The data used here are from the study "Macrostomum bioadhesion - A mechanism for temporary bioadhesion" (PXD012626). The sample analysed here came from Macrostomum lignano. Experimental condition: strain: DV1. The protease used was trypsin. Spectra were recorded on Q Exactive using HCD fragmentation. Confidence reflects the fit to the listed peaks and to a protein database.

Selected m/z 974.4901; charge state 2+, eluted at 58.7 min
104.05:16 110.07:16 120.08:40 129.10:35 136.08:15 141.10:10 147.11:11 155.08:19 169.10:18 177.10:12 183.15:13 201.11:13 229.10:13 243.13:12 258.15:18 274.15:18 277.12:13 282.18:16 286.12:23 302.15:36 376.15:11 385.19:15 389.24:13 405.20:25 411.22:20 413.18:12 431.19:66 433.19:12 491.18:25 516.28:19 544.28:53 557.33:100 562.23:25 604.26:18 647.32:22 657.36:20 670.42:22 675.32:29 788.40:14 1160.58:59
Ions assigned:
y1+	147.11
y3+	389.24
y5+	557.33
y6+	670.42
y10+	1160.58
b2+	229.10
b3+	286.12
b4+	433.19
b5+	562.23
b6+	675.32
b7+	788.40
y1-H2O+	129.10
y2-H2O+	258.15
a2+	201.11
a4+	405.20
a6+	647.32
int PA-CO	141.10
int PG	155.08
int PA	169.10
int EI	243.13
int FE	277.12
int LPA	282.18
int PGF	302.15
int PYD	376.15
int PALE	411.22
int PGFE	431.19
int PYDD	491.18
int PGFEI	544.28
int PYDDL	604.26
int PGFEII	657.36
M immonium	104.05
F immonium	120.08
Y immonium	136.08
Potential peptides: {"MPGFEIIPYDDLPALEK": "almost certain"}
Calculated mass: 1946.9700 Da
Precursor mass error: -2.2 ppm
Backbone bonds with an ion: 10 of 16
Measured neutral mass: 1946.966 Da
Termini: one end was not made by the enzyme